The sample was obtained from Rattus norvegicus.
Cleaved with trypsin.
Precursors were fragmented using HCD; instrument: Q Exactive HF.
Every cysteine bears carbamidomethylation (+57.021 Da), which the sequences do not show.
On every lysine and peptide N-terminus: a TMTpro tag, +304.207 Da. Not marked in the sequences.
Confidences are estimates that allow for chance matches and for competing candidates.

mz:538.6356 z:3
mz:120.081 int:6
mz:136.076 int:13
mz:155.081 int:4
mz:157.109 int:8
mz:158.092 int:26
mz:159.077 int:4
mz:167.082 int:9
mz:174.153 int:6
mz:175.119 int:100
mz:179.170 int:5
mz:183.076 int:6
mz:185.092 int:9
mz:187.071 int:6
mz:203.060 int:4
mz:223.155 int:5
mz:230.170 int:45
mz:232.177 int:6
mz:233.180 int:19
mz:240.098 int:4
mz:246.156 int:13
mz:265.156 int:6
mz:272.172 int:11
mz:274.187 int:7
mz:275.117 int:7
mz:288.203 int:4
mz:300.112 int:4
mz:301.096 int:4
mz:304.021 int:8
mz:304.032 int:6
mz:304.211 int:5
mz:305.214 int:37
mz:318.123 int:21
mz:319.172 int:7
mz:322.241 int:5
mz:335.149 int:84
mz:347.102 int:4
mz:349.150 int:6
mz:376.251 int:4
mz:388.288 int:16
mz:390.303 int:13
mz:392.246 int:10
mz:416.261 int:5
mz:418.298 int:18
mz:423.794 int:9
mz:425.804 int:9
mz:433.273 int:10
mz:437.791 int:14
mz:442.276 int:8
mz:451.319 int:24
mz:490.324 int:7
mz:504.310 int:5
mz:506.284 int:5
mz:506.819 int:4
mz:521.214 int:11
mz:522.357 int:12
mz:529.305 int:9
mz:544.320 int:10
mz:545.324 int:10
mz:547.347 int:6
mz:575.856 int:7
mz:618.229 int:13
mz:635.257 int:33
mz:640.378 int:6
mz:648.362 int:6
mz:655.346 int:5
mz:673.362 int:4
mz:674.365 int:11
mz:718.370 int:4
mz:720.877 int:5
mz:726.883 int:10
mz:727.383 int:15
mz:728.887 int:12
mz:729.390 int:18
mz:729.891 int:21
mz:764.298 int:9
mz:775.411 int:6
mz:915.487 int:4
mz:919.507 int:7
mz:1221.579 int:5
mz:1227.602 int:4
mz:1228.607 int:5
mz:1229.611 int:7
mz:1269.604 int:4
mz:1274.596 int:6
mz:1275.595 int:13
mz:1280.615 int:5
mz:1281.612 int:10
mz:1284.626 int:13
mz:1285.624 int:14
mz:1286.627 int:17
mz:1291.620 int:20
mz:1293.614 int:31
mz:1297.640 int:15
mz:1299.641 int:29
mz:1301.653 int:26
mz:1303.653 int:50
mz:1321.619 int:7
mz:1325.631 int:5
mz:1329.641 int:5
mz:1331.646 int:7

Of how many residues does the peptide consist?
The peptide is 8 residues long.

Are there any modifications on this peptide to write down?
None to report.

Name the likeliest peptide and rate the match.
IKENGECR, probability 99%

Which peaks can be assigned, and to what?
175.119 -> y1, 335.149 -> y2, 305.214 -> cleaved tag, 635.257 -> y5, 158.092 -> y1-NH3, 318.123 -> y2-NH3, 418.298 -> b1, 390.303 -> a1, 618.229 -> y5-NH3, 521.214 -> y4, 425.804 -> b2 2+, 764.298 -> y6, 157.109 -> y1-H2O, 575.856 -> b5 2+, 490.324 -> b3 2+, 547.347 -> b4 2+, 640.378 -> b6 2+, 347.102 -> GEC internal

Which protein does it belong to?
Major urinary protein (P02761), residues 77 to 84; the same sequence is also encoded elsewhere (other genes: 9).

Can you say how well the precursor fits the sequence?
The theoretical value, m/z 538.6357, yields a relative error of -0.2 ppm.

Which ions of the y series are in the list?
y1, y2, y4, y5 and y6.

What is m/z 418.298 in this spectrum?
The ion b1 accounts for m/z 418.298: the first residue (I), charge 1+.